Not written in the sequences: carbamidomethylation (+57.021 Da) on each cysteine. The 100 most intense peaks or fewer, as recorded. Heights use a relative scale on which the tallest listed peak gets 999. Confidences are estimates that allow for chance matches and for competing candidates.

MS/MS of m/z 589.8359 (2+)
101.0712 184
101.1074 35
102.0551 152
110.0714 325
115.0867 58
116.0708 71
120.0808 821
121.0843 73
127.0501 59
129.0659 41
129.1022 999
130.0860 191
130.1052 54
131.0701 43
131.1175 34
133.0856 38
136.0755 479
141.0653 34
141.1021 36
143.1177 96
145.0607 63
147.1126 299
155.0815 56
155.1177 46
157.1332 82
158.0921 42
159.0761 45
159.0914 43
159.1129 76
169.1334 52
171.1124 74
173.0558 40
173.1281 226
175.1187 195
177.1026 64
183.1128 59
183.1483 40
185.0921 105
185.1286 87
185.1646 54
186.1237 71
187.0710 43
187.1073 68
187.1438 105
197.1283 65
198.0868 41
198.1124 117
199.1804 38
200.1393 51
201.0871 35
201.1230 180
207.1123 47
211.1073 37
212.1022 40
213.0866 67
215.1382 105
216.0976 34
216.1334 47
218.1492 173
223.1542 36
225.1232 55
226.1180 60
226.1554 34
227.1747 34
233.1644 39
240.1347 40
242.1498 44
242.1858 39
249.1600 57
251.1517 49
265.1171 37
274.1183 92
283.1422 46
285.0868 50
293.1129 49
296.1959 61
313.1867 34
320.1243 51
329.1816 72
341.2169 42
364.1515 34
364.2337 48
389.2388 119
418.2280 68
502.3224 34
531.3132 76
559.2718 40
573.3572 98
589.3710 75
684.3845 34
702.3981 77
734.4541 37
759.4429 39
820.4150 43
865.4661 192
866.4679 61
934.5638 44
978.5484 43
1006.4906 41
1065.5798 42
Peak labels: 147.1126 y1 +K; 389.2388 y2 +K[Glutaryl]; 502.3224 y3 +L; 573.3572 y4 +A; 702.3981 y5 +E; 865.4661 y6 +Y; 978.5484 y7 +I; 1065.5798 y8 +S; 201.1230 b2 +LS; 129.1022 y1-H2O; 130.0860 y1-NH3; 684.3845 y5-H2O; 183.1128 b2-H2O; 296.1959 b3-H2O; 173.1281 a2; 364.1515 int YEA; 101.1074 K immonium; 102.0551 E immonium; 136.0755 Y immonium; 130.1052 y1-H2O iso1; 866.4679 y6 iso1
Interpretation: LSIYEALK[Glutaryl]K, probability 0.90
Mass error: -1.9 ppm | Matched intensity: 38% | Bond coverage: 8 of 8 | Protein: Plectin (Plec, Q9QXS1) | Location: 3182-3190 | Protein's organism: Mus musculus | Order not fixed by the main ion series: none

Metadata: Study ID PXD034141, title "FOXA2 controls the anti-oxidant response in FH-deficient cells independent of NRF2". Source organism: Mus musculus. The sample: strain: Fh1-/- clone 1 cell line; material: cells; genotype: Fh1 knockout; time: 48 hours culture; extract: RIME immunoprecipitation, on-bead tryptic digest. Peptides were generated by digestion with trypsin. Acquired on Q Exactive HF with HCD.